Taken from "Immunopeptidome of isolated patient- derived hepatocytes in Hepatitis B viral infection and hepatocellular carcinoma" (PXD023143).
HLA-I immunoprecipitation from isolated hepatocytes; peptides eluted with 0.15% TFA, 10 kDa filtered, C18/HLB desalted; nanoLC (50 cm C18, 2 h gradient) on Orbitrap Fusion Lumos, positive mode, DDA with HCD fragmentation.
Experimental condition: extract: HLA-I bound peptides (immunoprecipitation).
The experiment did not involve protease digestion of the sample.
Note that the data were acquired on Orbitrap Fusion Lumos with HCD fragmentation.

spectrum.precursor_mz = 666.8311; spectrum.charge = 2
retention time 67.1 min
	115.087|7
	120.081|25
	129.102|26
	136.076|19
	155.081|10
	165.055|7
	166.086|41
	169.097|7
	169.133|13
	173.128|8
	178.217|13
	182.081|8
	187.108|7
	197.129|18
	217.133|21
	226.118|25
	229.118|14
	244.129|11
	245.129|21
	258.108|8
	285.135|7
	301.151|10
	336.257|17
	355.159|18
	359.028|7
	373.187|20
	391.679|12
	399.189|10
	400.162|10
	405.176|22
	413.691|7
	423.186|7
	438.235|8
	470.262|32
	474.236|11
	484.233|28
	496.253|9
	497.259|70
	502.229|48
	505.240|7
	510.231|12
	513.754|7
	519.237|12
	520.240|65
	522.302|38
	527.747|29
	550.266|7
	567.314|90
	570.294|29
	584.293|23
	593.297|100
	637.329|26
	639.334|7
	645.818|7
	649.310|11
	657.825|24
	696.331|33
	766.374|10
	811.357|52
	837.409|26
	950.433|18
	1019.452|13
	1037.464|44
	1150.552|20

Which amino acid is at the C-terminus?
Phenylalanine (F).

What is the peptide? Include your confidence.
[-17.0265]-QIDRAEDRSIF (confidence 99%)

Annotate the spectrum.
166.086 y1, 522.302 y4, 637.329 y5, 766.374 y6, 837.409 y7, 497.259 y8++, 496.253 b4, 696.331 b6, 811.357 b7, 484.233 b8++, 527.747 b9++, 584.293 b10++, 550.266 b5-NH3, 950.433 b8-NH3, 1037.464 b9-NH3, 519.237 b9-NH3++, 1150.552 b10-NH3, 197.129 a2, 657.825 precursor-H2O++, 229.118 internal ID, 120.081 F immonium

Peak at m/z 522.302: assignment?
The peak at m/z 522.302 belongs to y4, i.e. the last 4 residues (RSIF), charge 1+.